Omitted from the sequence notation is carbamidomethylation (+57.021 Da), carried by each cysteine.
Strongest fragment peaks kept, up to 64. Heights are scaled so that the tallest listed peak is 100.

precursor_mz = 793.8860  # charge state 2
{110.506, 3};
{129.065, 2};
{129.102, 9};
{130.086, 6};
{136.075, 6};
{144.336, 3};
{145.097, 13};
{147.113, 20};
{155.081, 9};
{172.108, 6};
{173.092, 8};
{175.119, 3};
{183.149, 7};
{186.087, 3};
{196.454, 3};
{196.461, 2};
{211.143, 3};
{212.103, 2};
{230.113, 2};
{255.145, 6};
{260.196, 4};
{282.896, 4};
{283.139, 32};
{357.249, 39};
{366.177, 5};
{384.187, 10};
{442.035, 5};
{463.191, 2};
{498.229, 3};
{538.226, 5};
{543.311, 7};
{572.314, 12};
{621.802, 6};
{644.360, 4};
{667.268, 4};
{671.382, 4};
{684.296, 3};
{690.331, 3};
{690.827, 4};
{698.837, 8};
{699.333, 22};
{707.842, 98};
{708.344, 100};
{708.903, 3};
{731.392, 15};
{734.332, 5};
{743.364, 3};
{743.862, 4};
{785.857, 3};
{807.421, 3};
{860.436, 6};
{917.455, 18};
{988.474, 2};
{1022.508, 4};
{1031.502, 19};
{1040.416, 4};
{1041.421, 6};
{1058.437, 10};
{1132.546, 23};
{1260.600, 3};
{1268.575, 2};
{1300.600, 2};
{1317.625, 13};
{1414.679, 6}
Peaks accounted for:
147.113 y1 +K
260.196 y2 +I
357.249 y3 +P
543.311 y5 +GE
644.360 y6 +T
731.392 y7 +S
860.436 y8 +E
917.455 y9 +G
1031.502 y10 +N
1132.546 y11 +T
1260.600 y12 +Q
1317.625 y13 +G
1414.679 y14 +P
707.842 y14++
743.364 y15++ +A
173.092 b2 +TA
129.102 y1-H2O
130.086 y1-NH3
621.802 y12-H2O++
1300.600 y13-NH3
698.837 y14-H2O++
699.333 y14-NH3++
155.081 b2-H2O
145.097 a2
183.149 int PI-CO
186.087 int GQ
211.143 int PI
212.103 int QT-H2O
230.113 int QT
283.139 int PGQ
384.187 int PGQT
498.229 int PGQTN
708.344 y14++ iso1
743.862 y15++ iso1
Top candidate: TAPGQTNGESTGEPIK (0.99)
Calculated monoisotopic mass: 1585.7584 Da; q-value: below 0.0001; From protein: AP-1 complex subunit gamma (AP1G2, A0A671XF13); Protein positions: 595-610; Precursor neutral mass: 1585.757 Da; Order not shown by the fragments: G12-E13

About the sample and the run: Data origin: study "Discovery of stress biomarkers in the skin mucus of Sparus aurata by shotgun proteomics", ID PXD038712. Source organism: Sparus aurata. Sample details: material: skin mucus; treatment: hypoxia. Protease used: trypsin. Spectra were acquired on Q Exactive.